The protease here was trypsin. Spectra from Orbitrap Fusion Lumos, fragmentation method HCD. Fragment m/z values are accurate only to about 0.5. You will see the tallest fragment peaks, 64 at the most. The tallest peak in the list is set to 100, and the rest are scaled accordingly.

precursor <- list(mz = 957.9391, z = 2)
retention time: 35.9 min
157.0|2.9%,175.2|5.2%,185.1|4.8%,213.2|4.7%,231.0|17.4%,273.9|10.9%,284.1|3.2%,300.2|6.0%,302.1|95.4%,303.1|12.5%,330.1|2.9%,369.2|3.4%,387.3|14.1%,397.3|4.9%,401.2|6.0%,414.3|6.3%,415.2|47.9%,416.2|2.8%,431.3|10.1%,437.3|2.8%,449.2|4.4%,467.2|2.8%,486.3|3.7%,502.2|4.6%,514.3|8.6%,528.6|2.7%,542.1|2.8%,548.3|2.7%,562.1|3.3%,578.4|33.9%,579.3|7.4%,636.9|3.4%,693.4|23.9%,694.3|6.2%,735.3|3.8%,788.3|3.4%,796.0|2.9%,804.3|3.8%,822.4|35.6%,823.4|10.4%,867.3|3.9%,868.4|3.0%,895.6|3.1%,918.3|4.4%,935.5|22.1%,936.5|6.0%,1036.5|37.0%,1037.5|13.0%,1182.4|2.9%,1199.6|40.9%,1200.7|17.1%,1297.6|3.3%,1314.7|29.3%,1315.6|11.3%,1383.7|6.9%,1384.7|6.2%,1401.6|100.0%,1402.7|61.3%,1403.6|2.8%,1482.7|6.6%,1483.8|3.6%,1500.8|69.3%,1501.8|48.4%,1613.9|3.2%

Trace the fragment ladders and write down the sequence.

The 2+ precursor at m/z 957.9391 corresponds to a neutral mass of 1913.864 Da.

Starting from water plus a proton (19.018), the y series reads from the C-terminus:
y1 175.2: +156.2 = R
y3 431.3: +256.1 = tentatively K/Q + K/Q
y4 578.4: +147.1 = F
y5 693.4: +115.0 = D
y6 822.4: +129.0 = E
y7 935.5: +113.1 = L/I
y8 1036.5: +101.0 = T
y9 1199.6: +163.1 = Y
y10 1314.7: +115.1 = D
y11 1401.6: +86.9 = S
y12 1500.8: +99.2 = V
y13 1613.9: +113.1 = L/I
Intact peptide (MH+) less the final y ion: 301.0 = a gap consistent with D + W

b-ion series, N-terminus onward, starting at 1.007 (a proton):
b2 231.0: +230.0 = a gap consistent with D + D, or E + T, or M + V
b3 302.1: +71.1 = A
b4 415.2: +113.1 = L/I
b5 514.3: +99.1 = V

Combined: [gap 230.0]ALVSDYTLEDF[gap 256.1]R. These steps give only the mass of each gap. L stands for leucine or isoleucine, which have the same mass.

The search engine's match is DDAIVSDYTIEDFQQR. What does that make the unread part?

DD accounts for the 230.0 gap (calc. 230.054).
QQ accounts for the 256.1 gap (calc. 256.117).
Its calculated mass is 1913.864 Da, and the precursor gives 1913.864.

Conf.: secure
Labelled peaks: 175.2: y_1; 431.3: y_3; 578.4: y_4; 693.4: y_5; 822.4: y_6; 935.5: y_7; 1036.5: y_8; 1199.6: y_9; 1314.7: y_10; 1401.6: y_11; 1500.8: y_12; 1613.9: y_13; 231.0: b_2; 302.1: b_3; 415.2: b_4; 514.3: b_5; 414.3: y_3-NH3; 804.3: y_6-H2O; 1297.6: y_10-NH3; 1383.7: y_11-H2O; 1482.7: y_12-H2O; 213.2: b_2-H2O; 284.1: b_3-H2O; 397.3: b_4-H2O; 387.3: a_4; 486.3: a_5; 416.2: b_4 isotope; 579.3: y_4 isotope; 694.3: y_5 isotope; 823.4: y_6 isotope; 936.5: y_7 isotope; 1037.5: y_8 isotope; 1200.7: y_9 isotope; 1315.6: y_10 isotope; 1402.7: y_11 isotope; 1501.8: y_12 isotope